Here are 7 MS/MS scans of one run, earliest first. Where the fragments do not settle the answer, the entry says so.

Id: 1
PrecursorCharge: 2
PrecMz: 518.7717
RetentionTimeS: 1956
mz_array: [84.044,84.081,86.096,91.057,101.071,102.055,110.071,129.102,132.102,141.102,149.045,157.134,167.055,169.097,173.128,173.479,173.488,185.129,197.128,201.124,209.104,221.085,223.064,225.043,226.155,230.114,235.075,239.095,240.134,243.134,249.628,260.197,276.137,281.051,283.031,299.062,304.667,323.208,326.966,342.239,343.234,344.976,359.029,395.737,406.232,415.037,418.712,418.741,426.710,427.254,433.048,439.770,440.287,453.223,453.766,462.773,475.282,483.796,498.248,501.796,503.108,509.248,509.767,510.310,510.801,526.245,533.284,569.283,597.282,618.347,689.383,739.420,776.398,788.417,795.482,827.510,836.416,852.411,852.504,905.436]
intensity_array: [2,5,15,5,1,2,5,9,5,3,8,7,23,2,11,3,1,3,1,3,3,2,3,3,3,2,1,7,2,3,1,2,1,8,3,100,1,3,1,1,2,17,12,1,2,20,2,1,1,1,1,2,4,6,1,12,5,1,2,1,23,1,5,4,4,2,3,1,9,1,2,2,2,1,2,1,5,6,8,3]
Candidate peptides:
1. ALSM[+15.9949]ETQKL [0.55]
2. SLM[+15.9949]KTQAEL [0.10]
Fragment ions (first sequence): y1 at 132.102 | y2 at 260.197 | y5 at 618.347 | y7 at 852.411 | y7++ at 426.710 | b2 at 185.129 | b8 at 905.436 | b8++ at 453.223 | y7-CH4SO at 788.417 | a2 at 157.134 | prec-H2O++ at 509.767 | immonium E-H2O at 84.044 | immonium K-NH3 at 84.081 | immonium L/I at 86.096 | immonium Q at 101.071 | immonium E at 102.055

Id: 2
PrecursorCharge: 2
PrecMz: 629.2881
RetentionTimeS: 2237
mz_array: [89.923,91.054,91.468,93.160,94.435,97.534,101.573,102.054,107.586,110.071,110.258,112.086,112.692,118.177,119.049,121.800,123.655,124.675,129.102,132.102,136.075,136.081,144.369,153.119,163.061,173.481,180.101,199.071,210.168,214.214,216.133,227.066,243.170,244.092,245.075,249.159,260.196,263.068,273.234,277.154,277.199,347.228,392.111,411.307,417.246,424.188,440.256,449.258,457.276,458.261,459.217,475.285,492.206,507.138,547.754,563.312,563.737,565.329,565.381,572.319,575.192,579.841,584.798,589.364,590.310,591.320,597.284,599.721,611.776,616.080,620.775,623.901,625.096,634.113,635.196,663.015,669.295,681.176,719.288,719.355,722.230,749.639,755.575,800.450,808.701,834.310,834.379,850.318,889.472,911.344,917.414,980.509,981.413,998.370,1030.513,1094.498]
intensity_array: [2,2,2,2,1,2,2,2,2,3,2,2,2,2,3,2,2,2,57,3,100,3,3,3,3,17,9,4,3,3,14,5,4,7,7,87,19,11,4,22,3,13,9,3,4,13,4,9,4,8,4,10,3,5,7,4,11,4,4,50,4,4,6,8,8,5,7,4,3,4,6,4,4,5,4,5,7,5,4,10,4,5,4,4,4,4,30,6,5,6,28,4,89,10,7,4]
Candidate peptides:
1. YIM[+15.9949]DEDQSKL [0.99]
Bond coverage: 9 of 9
Taxon: Homo sapiens
Fragment ions: y1 at 132.102 | y2 at 260.196 | y3 at 347.228 | y4 at 475.285 | y5 at 590.310 | y6 at 719.355 | y7 at 834.379 | y8 at 981.413 | y9 at 1094.498 | y9++ at 547.754 | b2 at 277.154 | b3 at 424.188 | b7 at 911.344 | b8 at 998.370 | b9++ at 563.737 | y2-NH3 at 243.170 | y4-H2O at 457.276 | y4-NH3 at 458.261 | y8-CH4SO at 917.414 | b6-CH4SO at 719.288 | a2 at 249.159 | prec-CH4SO++ at 597.284 | prec-NH3++ at 620.775 | SK internal at 216.133 | DE-H2O internal at 227.066 | DQ internal at 244.092 | DE internal at 245.075 | M[+15.9949]D internal at 263.068 | M[+15.9949]DE internal at 392.111 | DQSK internal at 459.217 | M[+15.9949]DED internal at 507.138 | immonium E at 102.054 | immonium Y at 136.075

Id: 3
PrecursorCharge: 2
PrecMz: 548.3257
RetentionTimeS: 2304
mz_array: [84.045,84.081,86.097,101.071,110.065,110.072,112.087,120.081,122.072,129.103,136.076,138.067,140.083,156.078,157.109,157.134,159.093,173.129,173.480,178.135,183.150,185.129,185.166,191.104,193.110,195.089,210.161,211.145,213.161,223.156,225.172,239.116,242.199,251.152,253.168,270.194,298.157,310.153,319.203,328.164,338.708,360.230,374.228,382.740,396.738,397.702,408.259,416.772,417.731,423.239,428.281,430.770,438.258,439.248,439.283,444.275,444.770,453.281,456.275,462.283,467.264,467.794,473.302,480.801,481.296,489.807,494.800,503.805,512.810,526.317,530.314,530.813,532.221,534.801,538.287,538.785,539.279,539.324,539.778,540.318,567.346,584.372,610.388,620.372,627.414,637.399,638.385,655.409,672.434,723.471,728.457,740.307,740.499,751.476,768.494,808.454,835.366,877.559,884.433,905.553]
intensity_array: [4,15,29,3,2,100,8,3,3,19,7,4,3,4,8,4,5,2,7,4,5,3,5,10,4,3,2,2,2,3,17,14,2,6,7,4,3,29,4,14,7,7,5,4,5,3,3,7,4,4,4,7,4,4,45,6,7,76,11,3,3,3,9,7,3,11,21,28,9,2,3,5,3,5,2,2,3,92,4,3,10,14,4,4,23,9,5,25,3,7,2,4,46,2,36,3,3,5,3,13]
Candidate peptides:
1. RLWKAIHTA [0.99]
Bond coverage: 7 of 8
Taxon: Homo sapiens
Fragment ions: y2 at 191.104 | y3 at 328.164 | b2 at 270.194 | b3 at 456.275 | b4 at 584.372 | b5 at 655.409 | b6 at 768.494 | b7 at 905.553 | b7++ at 453.281 | b8++ at 503.805 | y3-H2O at 310.153 | y4-H2O at 423.239 | y7-H2O at 808.454 | b2-NH3 at 253.168 | b3-NH3 at 439.248 | b4-NH3 at 567.346 | b5-H2O at 637.399 | b5-NH3 at 638.385 | b5-H2O++ at 319.203 | b7-H2O++ at 444.275 | b7-NH3++ at 444.770 | b8-H2O++ at 494.800 | a2 at 242.199 | a3 at 428.281 | a5 at 627.414 | a6 at 740.499 | a7 at 877.559 | prec-H2O++ at 539.324 | AI-CO internal at 157.134 | AI internal at 185.129 | IH-CO internal at 223.156 | HT internal at 239.116 | IH internal at 251.152 | immonium K-NH3 at 84.081 | immonium L/I at 86.097 | immonium H at 110.072 | immonium R-NH3 at 112.087 | immonium W at 159.093

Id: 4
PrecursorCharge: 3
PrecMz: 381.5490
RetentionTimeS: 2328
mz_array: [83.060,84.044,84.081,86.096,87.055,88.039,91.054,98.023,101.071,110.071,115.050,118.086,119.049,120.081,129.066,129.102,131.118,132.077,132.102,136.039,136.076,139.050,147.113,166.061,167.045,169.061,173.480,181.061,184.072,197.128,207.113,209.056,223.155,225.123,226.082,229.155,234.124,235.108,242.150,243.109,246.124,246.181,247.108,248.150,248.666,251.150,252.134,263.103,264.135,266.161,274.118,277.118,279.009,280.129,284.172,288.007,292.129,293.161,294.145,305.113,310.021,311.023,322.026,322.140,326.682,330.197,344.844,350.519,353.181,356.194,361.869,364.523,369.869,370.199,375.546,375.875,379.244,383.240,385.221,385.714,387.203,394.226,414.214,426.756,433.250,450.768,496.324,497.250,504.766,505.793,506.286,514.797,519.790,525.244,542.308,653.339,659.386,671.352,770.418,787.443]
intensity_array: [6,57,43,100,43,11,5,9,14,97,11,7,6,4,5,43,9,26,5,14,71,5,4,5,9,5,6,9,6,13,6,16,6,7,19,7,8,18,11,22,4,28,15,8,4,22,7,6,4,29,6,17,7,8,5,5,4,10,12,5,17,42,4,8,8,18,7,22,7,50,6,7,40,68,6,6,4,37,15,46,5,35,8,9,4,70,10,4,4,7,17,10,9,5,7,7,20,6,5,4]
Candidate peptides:
1. NQLQYLHKV [0.99]
Bond coverage: 8 of 8
Taxon: Homo sapiens
Fragment ions: y1 at 118.086 | y2 at 246.181 | y3 at 383.240 | y4 at 496.324 | y4++ at 248.666 | y5 at 659.386 | y5++ at 330.197 | y6 at 787.443 | y6++ at 394.226 | y7++ at 450.768 | y8++ at 514.797 | b2 at 243.109 | b3 at 356.194 | y2-NH3 at 229.155 | y6-NH3 at 770.418 | y6-NH3++ at 385.714 | y8-NH3++ at 506.286 | b2-NH3 at 226.082 | b8-NH3++ at 504.766 | a1 at 87.055 | prec-H2O+++ at 375.546 | prec-NH3+++ at 375.875 | LH-CO internal at 223.155 | QL internal at 242.150 | LH internal at 251.150 | QY-CO internal at 264.135 | HK internal at 266.161 | QY internal at 292.129 | LHK internal at 379.244 | YLH internal at 414.214 | YLHK internal at 542.308 | immonium Q-NH3 at 84.044 | immonium K-NH3 at 84.081 | immonium L/I at 86.096 | immonium Q at 101.071 | immonium H at 110.071 | immonium Y at 136.076

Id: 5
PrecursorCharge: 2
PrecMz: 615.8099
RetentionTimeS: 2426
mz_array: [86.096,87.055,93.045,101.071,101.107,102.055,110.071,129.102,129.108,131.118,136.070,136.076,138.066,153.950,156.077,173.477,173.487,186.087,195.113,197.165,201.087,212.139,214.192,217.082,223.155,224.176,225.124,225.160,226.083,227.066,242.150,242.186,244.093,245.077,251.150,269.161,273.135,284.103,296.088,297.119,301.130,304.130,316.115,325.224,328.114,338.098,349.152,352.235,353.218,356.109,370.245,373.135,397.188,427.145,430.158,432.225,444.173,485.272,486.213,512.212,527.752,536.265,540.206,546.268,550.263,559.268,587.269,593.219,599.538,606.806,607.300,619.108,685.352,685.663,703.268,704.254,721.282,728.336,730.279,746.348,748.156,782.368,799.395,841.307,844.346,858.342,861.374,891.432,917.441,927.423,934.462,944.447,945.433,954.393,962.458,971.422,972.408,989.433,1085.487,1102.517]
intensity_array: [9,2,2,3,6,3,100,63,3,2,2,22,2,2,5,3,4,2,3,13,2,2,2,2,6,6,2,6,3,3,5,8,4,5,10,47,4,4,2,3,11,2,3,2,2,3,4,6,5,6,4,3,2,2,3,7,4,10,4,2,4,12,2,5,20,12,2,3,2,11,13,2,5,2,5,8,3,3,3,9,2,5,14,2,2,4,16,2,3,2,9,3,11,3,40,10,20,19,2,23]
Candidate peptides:
1. KLQDEANYHL [0.99]
Bond coverage: 8 of 9
Taxon: Homo sapiens
Fragment ions: y2 at 269.161 | y3 at 432.225 | y4 at 546.268 | y6 at 746.348 | y7 at 861.374 | y8 at 989.433 | y9 at 1102.517 | b2 at 242.186 | b3 at 370.245 | b4 at 485.272 | b6 at 685.352 | b7 at 799.395 | b8 at 962.458 | b9++ at 550.263 | y2-H2O at 251.150 | y6-H2O at 728.336 | y7-NH3 at 844.346 | y8-H2O at 971.422 | y8-NH3 at 972.408 | y8-H2O++ at 486.213 | y9-NH3 at 1085.487 | b2-H2O at 224.176 | b2-NH3 at 225.160 | b3-H2O at 352.235 | b3-NH3 at 353.218 | b7-NH3 at 782.368 | b8-H2O at 944.447 | b8-NH3 at 945.433 | a1 at 101.107 | a2 at 214.192 | a8 at 934.462 | prec-H2O++ at 606.806 | prec-NH3++ at 607.300 | AN internal at 186.087 | EA internal at 201.087 | DE-CO internal at 217.082 | DE-H2O internal at 227.066 | LQ internal at 242.150 | QD internal at 244.093 | DE internal at 245.077 | YH-CO internal at 273.135 | YH internal at 301.130 | DEA internal at 316.115 | ANY internal at 349.152 | QDE internal at 373.135 | DEAN internal at 430.158 | QDEA internal at 444.173 | immonium L/I at 86.096 | immonium N at 87.055 | immonium Q at 101.071 | immonium E at 102.055 | immonium H at 110.071 | immonium Y at 136.076

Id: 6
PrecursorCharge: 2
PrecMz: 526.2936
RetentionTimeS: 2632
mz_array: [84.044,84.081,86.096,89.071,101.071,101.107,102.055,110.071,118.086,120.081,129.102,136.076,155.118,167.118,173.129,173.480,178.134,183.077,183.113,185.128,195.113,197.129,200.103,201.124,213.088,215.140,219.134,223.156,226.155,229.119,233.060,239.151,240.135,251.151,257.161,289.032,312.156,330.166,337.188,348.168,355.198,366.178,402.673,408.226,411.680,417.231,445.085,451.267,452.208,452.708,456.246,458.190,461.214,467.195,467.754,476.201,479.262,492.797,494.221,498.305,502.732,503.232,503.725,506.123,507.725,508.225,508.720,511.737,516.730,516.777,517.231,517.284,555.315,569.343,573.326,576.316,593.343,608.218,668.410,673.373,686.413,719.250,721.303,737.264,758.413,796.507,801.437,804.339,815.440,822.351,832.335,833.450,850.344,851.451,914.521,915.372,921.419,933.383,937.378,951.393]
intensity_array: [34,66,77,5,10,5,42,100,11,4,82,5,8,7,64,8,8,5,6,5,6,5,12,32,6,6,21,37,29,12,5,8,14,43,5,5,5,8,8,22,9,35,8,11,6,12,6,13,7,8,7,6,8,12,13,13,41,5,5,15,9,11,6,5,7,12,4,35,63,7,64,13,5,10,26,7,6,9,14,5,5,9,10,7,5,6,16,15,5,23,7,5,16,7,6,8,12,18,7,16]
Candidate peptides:
1. HLDIPKETV [0.99]
Bond coverage: 7 of 8
Taxon: Homo sapiens
Fragment ions: y1 at 118.086 | y2 at 219.134 | y5 at 573.326 | y6 at 686.413 | y7 at 801.437 | y8 at 914.521 | b2 at 251.151 | b3 at 366.178 | b4 at 479.262 | b4++ at 240.135 | b5 at 576.316 | b7 at 833.450 | b7++ at 417.231 | b8++ at 467.754 | y2-H2O at 201.124 | y3-H2O at 330.166 | y5-H2O at 555.315 | b3-H2O at 348.168 | b7-H2O at 815.440 | b7-H2O++ at 408.226 | a2 at 223.156 | a4 at 451.267 | prec-H2O++ at 517.284 | PKE-H2O internal at 337.188 | PKE internal at 355.198 | PKET internal at 456.246 | immonium E-H2O at 84.044 | immonium K-NH3 at 84.081 | immonium L/I at 86.096 | immonium K at 101.107 | immonium E at 102.055 | immonium H at 110.071

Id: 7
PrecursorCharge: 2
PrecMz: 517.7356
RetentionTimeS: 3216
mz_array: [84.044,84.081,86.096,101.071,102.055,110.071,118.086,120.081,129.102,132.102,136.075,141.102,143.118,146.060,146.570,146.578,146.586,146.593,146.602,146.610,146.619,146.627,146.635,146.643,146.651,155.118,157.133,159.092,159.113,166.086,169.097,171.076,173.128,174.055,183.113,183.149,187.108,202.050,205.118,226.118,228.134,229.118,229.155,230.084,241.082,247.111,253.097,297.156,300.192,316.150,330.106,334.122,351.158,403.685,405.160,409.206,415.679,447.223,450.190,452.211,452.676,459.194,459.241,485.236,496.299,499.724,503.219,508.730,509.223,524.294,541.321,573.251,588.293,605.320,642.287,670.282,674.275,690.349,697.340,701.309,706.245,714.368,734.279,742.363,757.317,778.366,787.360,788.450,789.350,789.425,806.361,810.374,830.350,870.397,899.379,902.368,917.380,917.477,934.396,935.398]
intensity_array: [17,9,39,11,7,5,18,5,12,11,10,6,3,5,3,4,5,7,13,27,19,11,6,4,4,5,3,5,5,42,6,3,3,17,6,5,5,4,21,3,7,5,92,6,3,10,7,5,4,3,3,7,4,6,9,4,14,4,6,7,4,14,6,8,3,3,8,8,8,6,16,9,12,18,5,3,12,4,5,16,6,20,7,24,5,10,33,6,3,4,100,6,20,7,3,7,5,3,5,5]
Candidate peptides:
1. WM[+15.9949]APAQESV [0.90]
Bond coverage: 6 of 8
Taxon: Homo sapiens
Fragment ions: y1 at 118.086 | y2 at 205.118 | b2 at 334.122 | b3 at 405.160 | b5 at 573.251 | b6 at 701.309 | b7 at 830.350 | b8 at 917.380 | y2-H2O at 187.108 | y3-H2O at 316.150 | b8-H2O at 899.379 | prec-H2O++ at 508.730 | prec-NH3++ at 509.223 | immonium E-H2O at 84.044 | immonium Q at 101.071 | immonium E at 102.055 | immonium W at 159.092

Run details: In terms of species, the sample is from Homo sapiens. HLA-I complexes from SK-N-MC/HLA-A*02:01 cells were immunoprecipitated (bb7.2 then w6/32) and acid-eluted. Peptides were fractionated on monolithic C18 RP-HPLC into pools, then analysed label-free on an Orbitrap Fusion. Conditions of this sample: run type: fraction series; strain: SK-N-MC expressing HLA-A*02:01; material: cells; health: Ewing sarcoma; treatment: interferon gamma; dose: 100 IU/mL; time: 24 h; extract: HLA class I peptides (bb7.2 immunoprecipitation); fraction: 6. Protease treatment was omitted before the peptides were measured. MS2 spectra: HCD, acquired on Orbitrap Fusion.